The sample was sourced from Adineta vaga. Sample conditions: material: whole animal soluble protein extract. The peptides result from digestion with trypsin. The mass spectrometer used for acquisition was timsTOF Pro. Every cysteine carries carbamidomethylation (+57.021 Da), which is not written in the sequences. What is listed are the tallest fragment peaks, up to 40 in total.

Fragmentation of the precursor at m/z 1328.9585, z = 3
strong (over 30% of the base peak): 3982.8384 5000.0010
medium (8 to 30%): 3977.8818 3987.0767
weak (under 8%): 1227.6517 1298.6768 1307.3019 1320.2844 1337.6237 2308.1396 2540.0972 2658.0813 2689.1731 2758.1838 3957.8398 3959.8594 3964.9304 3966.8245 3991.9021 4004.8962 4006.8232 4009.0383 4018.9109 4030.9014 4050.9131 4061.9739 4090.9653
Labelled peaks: 1227.6517 (y11), 1298.6768 (y12), 2540.0972 (b24), 2758.1838 (b26)
Sequence: LNFHGM[+15.9949]CFQDSPSGVGDGVQFATAFAPGIQIAATWDR (low, 60%)